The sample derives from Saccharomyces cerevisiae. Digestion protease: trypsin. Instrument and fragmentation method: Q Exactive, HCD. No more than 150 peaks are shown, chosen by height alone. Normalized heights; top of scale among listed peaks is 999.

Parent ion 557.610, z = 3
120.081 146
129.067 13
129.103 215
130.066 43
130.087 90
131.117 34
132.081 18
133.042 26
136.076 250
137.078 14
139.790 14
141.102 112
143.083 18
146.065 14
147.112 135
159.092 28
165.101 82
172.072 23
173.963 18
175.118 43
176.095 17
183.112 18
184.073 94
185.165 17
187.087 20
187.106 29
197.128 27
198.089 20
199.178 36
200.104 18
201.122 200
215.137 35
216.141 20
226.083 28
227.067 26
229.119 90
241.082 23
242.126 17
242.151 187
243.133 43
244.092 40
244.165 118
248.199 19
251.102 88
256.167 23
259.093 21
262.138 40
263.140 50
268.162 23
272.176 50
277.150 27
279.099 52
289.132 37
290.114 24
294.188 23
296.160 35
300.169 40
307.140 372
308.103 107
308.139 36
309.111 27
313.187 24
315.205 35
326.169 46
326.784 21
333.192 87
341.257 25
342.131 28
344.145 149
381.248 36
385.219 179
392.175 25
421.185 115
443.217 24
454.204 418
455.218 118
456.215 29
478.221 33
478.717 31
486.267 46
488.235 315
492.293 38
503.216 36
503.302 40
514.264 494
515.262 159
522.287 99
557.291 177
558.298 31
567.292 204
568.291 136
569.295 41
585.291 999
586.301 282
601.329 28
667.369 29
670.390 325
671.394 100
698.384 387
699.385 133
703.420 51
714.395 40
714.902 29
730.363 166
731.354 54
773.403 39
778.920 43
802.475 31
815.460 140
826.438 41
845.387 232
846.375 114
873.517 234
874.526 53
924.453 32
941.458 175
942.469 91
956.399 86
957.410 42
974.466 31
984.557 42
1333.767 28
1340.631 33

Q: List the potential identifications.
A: RLDEALQDYIFC[Carbamidomethyl]K
Confidence: very high, 99%
Not ruled out: n/a

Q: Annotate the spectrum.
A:
  120.081 immonium F
  129.103 y1-H2O
  130.087 y1-NH3
  133.042 immonium C(cam)
  136.076 immonium Y
  137.078 immonium Y iso1
  147.112 y1
  201.122 internal-LD-CO
  229.119 internal-LD
  242.151 internal-LQ
  244.092 internal-QD
  289.132 y2-H2O
  290.114 y2-NH3
  307.140 y2
  308.103 internal-FC[Carbamidomethyl]
  313.187 internal-ALQ
  385.219 b3
  454.204 y3
  478.221 y7-H2O²⁺
  486.267 a4
  514.264 b4
  567.292 y4
  568.291 y4 iso1
  569.295 y4 iso2
  585.291 b5
  670.390 a6
  671.394 a6 iso1
  698.384 b6
  699.385 b6 iso1
  730.363 y5
  826.438 b7
  845.387 y6
  924.453 b8-NH3
  941.458 b8
  942.469 b8 iso1
  956.399 y7-NH3
  957.410 y7-NH3 iso1

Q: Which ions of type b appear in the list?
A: b3, b4, b5, b6, b7 and b8.

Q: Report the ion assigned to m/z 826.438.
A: The annotation at m/z 826.438 is b7, which stands for the first 7 residues (RLDEALQ), charge 1+.

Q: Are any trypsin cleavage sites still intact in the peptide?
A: The count is 1, after R1.